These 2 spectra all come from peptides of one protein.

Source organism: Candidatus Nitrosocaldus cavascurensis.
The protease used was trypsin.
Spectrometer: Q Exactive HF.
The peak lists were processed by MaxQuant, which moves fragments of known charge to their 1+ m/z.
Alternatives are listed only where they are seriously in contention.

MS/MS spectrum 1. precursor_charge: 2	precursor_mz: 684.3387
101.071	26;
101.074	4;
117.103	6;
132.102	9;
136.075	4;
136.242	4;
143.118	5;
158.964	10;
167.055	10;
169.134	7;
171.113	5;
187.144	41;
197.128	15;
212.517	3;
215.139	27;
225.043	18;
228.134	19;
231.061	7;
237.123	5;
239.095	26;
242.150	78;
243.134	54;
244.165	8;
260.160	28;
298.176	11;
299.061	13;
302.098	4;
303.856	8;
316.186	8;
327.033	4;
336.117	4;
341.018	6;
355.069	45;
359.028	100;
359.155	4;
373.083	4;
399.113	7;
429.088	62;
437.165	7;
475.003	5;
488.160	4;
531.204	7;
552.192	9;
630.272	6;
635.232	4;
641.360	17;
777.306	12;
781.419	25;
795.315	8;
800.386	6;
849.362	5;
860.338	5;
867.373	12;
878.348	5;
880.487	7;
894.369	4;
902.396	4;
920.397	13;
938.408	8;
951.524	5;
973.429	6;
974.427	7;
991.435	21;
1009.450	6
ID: TLTYGDTDAAVQL, high, 99%
Peak labels:
101.071	26 imm(Q);
101.074	4 none;
117.103	6 none;
132.102	9 y1;
136.075	4 imm(Y);
136.242	4 none;
143.118	5 none;
158.964	10 none;
167.055	10 none;
169.134	7 none;
171.113	5 none;
187.144	41 a2;
197.128	15 b2-H2O;
212.517	3 none;
215.139	27 b2;
225.043	18 none;
228.134	19 none;
231.061	7 none;
237.123	5 none;
239.095	26 none;
242.150	78 y2-H2O;
243.134	54 y2-NH3;
244.165	8 none;
260.160	28 y2;
298.176	11 b3-H2O;
299.061	13 none;
302.098	4 none;
303.856	8 none;
316.186	8 b3;
327.033	4 none;
336.117	4 int(YGD);
341.018	6 none;
355.069	45 none;
359.028	100 none;
359.155	4 int(TDAA);
373.083	4 none;
399.113	7 none;
429.088	62 none;
437.165	7 int(TYGD);
475.003	5 none;
488.160	4 none;
531.204	7 none;
552.192	9 none;
630.272	6 none;
635.232	4 none;
641.360	17 none;
777.306	12 none;
781.419	25 none;
795.315	8 none;
800.386	6 none;
849.362	5 b8-H2O;
860.338	5 none;
867.373	12 b8;
878.348	5 none;
880.487	7 none;
894.369	4 none;
902.396	4 none;
920.397	13 b9-H2O;
938.408	8 b9;
951.524	5 none;
973.429	6 none;
974.427	7 none;
991.435	21 b10-H2O;
1009.450	6 b10

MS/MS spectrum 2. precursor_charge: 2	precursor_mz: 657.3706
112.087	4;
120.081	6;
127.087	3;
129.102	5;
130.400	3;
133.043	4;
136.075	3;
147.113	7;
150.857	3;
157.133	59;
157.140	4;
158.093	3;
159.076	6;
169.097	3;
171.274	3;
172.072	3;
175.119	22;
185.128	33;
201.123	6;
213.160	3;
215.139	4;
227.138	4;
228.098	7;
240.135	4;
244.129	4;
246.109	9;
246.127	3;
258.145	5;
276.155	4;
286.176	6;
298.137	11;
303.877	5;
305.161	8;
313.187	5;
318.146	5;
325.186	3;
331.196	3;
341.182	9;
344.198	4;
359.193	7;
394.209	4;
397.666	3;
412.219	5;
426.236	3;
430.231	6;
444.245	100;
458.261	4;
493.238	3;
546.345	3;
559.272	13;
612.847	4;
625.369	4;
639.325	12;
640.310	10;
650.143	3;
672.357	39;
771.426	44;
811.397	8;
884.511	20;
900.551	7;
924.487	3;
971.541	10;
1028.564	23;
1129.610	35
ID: AITGSLVLDPAEK, high, 99%
Peak labels:
112.087	4 none;
120.081	6 none;
127.087	3 none;
129.102	5 y1-H2O;
130.400	3 none;
133.043	4 none;
136.075	3 none;
147.113	7 y1;
150.857	3 none;
157.133	59 a2;
157.140	4 none;
158.093	3 none;
159.076	6 int(TG);
169.097	3 int(PA);
171.274	3 none;
172.072	3 none;
175.119	22 none;
185.128	33 b2;
201.123	6 int(SL);
213.160	3 int(LV);
215.139	4 int(IT);
227.138	4 none;
228.098	7 int(TGS-H2O);
240.135	4 none;
244.129	4 none;
246.109	9 int(TGS);
246.127	3 none;
258.145	5 y2-H2O;
276.155	4 y2;
286.176	6 b3;
298.137	11 int(PAE);
303.877	5 none;
305.161	8 none;
313.187	5 none;
318.146	5 none;
325.186	3 b4-H2O;
331.196	3 none;
341.182	9 none;
344.198	4 none;
359.193	7 int(ITGS);
394.209	4 none;
397.666	3 none;
412.219	5 b5-H2O;
426.236	3 y4-H2O;
430.231	6 b5;
444.245	100 y4;
458.261	4 none;
493.238	3 none;
546.345	3 none;
559.272	13 y5;
612.847	4 y12-H2O(2+);
625.369	4 none;
639.325	12 none;
640.310	10 none;
650.143	3 none;
672.357	39 y6;
771.426	44 y7;
811.397	8 none;
884.511	20 y8;
900.551	7 none;
924.487	3 none;
971.541	10 y9;
1028.564	23 y10;
1129.610	35 y11

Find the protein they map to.
Putative Surface associated S-layer protein (NCAV_0187, A0A2K5AP30).

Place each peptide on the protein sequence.
TLTYGDTDAAVQL (180-192), AITGSLVLDPAEK (875-887).

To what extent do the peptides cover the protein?
26 of 1242 amino acid residues (2%).